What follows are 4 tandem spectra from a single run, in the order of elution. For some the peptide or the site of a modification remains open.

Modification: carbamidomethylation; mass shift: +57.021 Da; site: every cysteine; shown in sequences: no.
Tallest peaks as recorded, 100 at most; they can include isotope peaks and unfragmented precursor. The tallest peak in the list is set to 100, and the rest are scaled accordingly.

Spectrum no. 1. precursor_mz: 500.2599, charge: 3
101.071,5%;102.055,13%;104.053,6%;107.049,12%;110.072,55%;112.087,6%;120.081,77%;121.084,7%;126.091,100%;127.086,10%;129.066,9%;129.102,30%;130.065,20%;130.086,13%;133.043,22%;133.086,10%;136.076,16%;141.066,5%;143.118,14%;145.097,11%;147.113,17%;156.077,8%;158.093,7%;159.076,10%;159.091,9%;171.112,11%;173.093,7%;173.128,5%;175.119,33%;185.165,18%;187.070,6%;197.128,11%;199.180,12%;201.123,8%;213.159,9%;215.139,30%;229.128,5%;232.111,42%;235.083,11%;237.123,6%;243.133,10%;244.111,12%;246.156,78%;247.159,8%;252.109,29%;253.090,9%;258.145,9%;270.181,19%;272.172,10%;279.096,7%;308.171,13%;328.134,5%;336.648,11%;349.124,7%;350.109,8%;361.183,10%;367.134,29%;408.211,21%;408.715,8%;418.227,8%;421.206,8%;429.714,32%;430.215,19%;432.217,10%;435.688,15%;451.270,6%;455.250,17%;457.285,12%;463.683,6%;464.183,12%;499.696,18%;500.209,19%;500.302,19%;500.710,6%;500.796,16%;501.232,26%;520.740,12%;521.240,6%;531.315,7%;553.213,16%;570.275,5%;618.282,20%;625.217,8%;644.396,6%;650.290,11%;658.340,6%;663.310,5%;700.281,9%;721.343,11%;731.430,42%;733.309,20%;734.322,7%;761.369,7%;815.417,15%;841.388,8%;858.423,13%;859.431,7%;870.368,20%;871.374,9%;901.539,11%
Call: EIVLGEPYDK[Carbamyl]HR
Certainty: 40%
Observed mass: 1497.758 Da
Ion assignments: 110.072 H immonium, 175.119 y1, 429.714 y6++, 215.139 a2, 430.215 y6++ isotope, 136.076 Y immonium, 858.423 y6, 102.055 a1, 243.133 b2, 841.388 y6-NH3, 761.369 y5, 859.431 y6 isotope, 158.093 y1-NH3, 112.087 R-NH3 immonium

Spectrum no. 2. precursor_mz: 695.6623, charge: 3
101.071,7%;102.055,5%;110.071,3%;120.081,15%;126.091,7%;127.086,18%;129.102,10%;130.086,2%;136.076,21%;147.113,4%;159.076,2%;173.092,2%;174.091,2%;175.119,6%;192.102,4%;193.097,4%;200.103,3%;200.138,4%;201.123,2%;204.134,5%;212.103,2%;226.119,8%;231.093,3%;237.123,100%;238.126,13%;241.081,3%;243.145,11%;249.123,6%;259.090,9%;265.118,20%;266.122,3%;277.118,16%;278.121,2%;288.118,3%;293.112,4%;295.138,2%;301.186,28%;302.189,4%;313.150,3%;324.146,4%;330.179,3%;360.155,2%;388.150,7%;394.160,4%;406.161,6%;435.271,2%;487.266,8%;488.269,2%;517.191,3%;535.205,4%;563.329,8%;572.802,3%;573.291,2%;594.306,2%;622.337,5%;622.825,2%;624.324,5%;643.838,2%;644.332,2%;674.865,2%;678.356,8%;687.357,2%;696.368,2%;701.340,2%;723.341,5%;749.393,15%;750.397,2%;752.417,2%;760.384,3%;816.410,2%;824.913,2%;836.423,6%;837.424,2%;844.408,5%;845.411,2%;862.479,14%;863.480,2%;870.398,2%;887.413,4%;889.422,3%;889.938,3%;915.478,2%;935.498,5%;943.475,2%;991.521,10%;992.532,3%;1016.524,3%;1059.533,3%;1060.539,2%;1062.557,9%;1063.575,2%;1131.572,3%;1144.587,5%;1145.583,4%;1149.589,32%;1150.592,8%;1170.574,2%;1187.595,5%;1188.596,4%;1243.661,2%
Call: no confident match
Observed mass: 2083.965 Da

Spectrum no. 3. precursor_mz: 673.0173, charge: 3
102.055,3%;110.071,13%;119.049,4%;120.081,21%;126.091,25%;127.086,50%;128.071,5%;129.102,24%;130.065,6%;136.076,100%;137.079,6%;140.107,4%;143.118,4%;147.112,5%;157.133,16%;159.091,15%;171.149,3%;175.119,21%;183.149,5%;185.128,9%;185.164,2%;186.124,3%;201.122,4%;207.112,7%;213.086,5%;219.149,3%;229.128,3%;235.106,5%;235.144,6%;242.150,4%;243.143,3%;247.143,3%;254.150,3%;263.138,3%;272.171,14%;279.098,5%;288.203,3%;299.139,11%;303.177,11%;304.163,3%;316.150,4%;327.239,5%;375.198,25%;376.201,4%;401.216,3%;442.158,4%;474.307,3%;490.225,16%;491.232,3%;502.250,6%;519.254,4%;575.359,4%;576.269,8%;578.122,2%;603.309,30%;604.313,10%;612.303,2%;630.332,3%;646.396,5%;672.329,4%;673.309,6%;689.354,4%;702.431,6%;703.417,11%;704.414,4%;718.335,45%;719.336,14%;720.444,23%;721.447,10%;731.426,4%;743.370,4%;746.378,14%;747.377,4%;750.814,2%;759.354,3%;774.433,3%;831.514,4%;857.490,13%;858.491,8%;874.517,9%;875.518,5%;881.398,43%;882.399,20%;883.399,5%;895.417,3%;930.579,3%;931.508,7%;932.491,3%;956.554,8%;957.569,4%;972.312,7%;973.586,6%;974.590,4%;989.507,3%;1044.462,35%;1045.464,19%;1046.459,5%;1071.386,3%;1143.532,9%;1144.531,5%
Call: KVVFTAGK[Acetyl]VYYDLDAER via the M+1 peak
Certainty: 90%
From protein: Multifunctional 2-oxoglutarate metabolism enzyme (SCO5281, Q9FBR4); Observed mass: 2016.030 Da (M+1 peak)
Ion assignments: 136.076 Y immonium, 718.335 y6, 881.398 y7, 1044.462 y8, 603.309 y5, 126.091 K(ac)-NH3 immonium, 375.198 y3, 120.081 F immonium, 175.119 y1, 882.399 y7 isotope, 1045.464 y8 isotope, 490.225 y4, 719.336 y6 isotope, 703.417 b7, 604.313 y5 isotope, 1143.532 y9, 137.079 Y immonium isotope, 235.144 int. VY-CO, 327.239 b3, 883.399 y7 2nd isotope, 1144.531 y9 isotope, 1046.459 y8 2nd isotope, 279.098 int. YD, 646.396 b6, 442.158 int. YYD, 376.201 y3 isotope, 143.118 K(ac) immonium, 704.414 b7 isotope, 575.359 b5, 474.307 b4, 247.143 int. VF, 304.163 y2, 491.232 y4 isotope, 219.149 int. VF-CO, 263.138 int. VY, 102.055 E immonium

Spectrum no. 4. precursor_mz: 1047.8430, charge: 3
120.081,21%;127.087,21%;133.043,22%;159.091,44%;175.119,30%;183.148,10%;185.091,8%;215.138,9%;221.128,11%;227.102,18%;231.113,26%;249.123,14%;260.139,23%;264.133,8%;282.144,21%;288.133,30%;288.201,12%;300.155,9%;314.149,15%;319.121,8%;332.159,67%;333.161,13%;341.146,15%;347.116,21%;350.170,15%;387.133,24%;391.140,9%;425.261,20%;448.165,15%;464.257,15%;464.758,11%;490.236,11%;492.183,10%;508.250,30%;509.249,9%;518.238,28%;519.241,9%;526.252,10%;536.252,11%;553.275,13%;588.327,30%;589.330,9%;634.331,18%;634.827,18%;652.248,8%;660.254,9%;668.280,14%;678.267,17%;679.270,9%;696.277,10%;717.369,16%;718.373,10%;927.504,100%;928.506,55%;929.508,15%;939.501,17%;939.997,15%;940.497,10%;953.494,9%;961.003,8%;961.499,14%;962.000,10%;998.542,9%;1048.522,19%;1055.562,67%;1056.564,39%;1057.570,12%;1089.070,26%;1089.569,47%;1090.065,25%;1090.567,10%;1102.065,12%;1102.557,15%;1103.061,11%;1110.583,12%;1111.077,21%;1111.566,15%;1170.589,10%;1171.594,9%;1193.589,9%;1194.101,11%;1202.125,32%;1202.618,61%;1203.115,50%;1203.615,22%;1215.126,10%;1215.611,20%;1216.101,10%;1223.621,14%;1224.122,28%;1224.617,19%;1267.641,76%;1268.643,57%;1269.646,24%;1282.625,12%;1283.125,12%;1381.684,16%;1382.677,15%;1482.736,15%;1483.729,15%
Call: FTTWCPEPTTPLGK[Acetyl]TNPDGAPLEYHIR via the M+1 peak
Certainty: 75%
Alternatives: FTTWCPEPTTPLGK[Acetyl]TN[Deamidated]PDGAPLEYHIR, 20%
From protein: Radical SAM protein (SCO6148, Q9ZBU0); Observed mass: 3140.507 Da (M+1 peak)
Ion assignments (best match): 927.504 y7, 1267.641 y11, 1055.562 y9, 332.159 b3-H2O, 1268.643 y11 isotope, 928.506 y7 isotope, 159.091 W immonium, 1056.564 y9 isotope, 588.327 y4, 288.133 int. TW, 175.119 y1, 518.238 b4-H2O, 231.113 b2-H2O, 1269.646 y11 2nd isotope, 387.133 int. CPE, 260.139 int. TW-CO, 133.043 C(cam) immonium, 347.116 int. WC, 120.081 F immonium, 282.144 int. PTT-H2O, 425.261 y3, 634.331 y11++, 634.827 y11++ isotope, 227.102 int. PE, 678.267 b5-H2O, 1381.684 y12, 717.369 y5, 1483.729 y13 isotope, 929.508 y7 2nd isotope, 1382.677 y12 isotope, 1482.736 y13, 341.146 int. PDGA, 464.257 y7++, 448.165 int. TWC, 350.170 b3, 249.123 b2, 333.161 b3-H2O isotope, 288.201 y2, 1057.570 y9 2nd isotope, 221.128 a2, 536.252 b4, 464.758 y7++ isotope, 1170.589 y10, 696.277 b5, 526.252 int. PEPTT, 718.373 y5 isotope, 589.330 y4 isotope, 1171.594 y10 isotope, 998.542 y8, 300.155 int. PTT, 519.241 b4-H2O isotope, 679.270 b5-H2O isotope, 319.121 int. WC-CO

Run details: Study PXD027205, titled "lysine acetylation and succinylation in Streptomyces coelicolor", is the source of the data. Derived from Streptomyces coelicolor. Recorded for this sample: strain: M145; material: mycelium cells; medium: TSB with 50 mM glucose; time: log phase, 2 days. Protease for the digest: trypsin. Instrument = Q Exactive HF-X; fragmentation = HCD.